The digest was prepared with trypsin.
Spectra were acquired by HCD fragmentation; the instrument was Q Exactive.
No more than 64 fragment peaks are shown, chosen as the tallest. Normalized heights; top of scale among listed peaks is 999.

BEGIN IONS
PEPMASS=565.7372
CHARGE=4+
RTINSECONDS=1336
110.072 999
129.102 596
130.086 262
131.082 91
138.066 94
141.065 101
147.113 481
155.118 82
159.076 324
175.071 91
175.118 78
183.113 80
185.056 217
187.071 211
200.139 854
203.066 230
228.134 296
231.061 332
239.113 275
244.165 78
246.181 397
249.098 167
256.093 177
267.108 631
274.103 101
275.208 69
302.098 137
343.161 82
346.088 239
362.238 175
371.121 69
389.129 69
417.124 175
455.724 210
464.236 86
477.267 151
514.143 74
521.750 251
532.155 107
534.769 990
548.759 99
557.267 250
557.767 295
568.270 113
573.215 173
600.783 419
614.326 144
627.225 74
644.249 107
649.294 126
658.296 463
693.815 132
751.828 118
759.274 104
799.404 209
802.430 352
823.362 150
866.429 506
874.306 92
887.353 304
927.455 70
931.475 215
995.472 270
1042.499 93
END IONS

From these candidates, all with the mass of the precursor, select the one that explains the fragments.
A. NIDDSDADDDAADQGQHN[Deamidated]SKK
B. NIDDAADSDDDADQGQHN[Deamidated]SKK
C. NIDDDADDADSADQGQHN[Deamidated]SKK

C = NIDDDADDADSADQGQHN[Deamidated]SKK. Series b and y, matched ions: 13 for A, 13 for B and 20 for C.

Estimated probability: 99%
Fragment assignments:
| m/z | ion |
|---|---|
| 147.113 | y1 |
| 275.208 | y2 |
| 362.238 | y3 |
| 477.267 | y4 |
| 614.326 | y5 |
| 799.404 | y7 |
| 927.455 | y8 |
| 464.236 | y8^2 |
| 1042.499 | y9 |
| 521.750 | y9^2 |
| 557.267 | y10^2 |
| 600.783 | y11^2 |
| 658.296 | y12^2 |
| 693.815 | y13^2 |
| 228.134 | b2 |
| 343.161 | b3 |
| 573.215 | b5 |
| 644.249 | b6 |
| 759.274 | b7 |
| 874.306 | b8 |
| 129.102 | y1-H2O |
| 130.086 | y1-NH3 |
| 455.724 | y8-NH3^2 |
| 548.759 | y10-NH3^2 |
| 649.294 | y12-H2O^2 |
| 627.225 | b6-NH3 |
| 200.139 | a2 |
| 131.082 | int(SA-CO) |
| 141.065 | int(SA-H2O) |
| 159.076 | int(SA) |
| 175.071 | int(DS-CO) |
| 185.056 | int(DS-H2O) |
| 187.071 | int(DA) |
| 203.066 | int(DS) |
| 231.061 | int(DD) |
| 256.093 | int(ADS-H2O) |
| 274.103 | int(ADS) |
| 302.098 | int(DDA) |
| 346.088 | int(DDD) |
| 389.129 | int(DADS) |
| 417.124 | int(DDDA) |
| 110.072 | H immonium |
| 557.767 | y10^2 iso1 |